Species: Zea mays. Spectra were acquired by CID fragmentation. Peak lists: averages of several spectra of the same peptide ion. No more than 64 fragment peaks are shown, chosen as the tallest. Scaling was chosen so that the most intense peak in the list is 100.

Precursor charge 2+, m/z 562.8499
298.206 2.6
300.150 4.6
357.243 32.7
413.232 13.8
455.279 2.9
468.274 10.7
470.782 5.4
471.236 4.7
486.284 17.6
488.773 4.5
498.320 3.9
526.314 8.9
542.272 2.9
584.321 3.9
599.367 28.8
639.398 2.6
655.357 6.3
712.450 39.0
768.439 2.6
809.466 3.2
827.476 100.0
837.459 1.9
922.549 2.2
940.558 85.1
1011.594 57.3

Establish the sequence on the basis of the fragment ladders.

The precursor at m/z 562.8499, charge 2+, has a neutral mass of 1123.685 Da.

The y-ion series, read from the C-terminus, with a start of 19.018 (water plus a proton):
y 357.243: +338.225 = an open gap
y 486.284: +129.041 = E
y 599.367: +113.083 = L/I
y 712.450: +113.083 = L/I
y 827.476: +115.026 = D
y 940.558: +113.082 = L/I
y 1011.594: +71.036 = A
Delta mass, final y ion to intact peptide (MH+): 113.10 = L/I

b series, N-terminal end first, starting from the mass of a proton (1.007):
b 298.206: +297.199 = an open gap
b 413.232: +115.026 = D
b 526.314: +113.082 = L/I
b 639.398: +113.084 = L/I
b 768.439: +129.041 = E
What remains between the final b ion and the whole peptide (MH+, less water)? 338.24 = an open gap

Putting the steps together: LALDLLE[338.225 Da]. This is not a full sequence. L stands for leucine or isoleucine, which have the same mass.

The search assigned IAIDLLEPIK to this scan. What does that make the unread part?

338.225 Da is PIK, whose residues add up to 338.232.
The whole peptide comes to 1123.685 Da, against 1123.685 measured.

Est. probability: 99%
Annotated peaks: {"b3": 298.21, "AID internal": 300.15, "y3": 357.24, "b4": 413.23, "IDLL internal": 455.28, "y4-H2O": 468.27, "y8^2+": 470.78, "DLLE internal": 471.24, "y4": 486.28, "a5": 498.32, "b5": 526.31, "y5": 599.37, "b6": 639.40, "y6": 712.45, "b7": 768.44, "y7-H2O": 809.47, "y7": 827.48, "y8-H2O": 922.55, "y8": 940.56, "y9": 1011.59}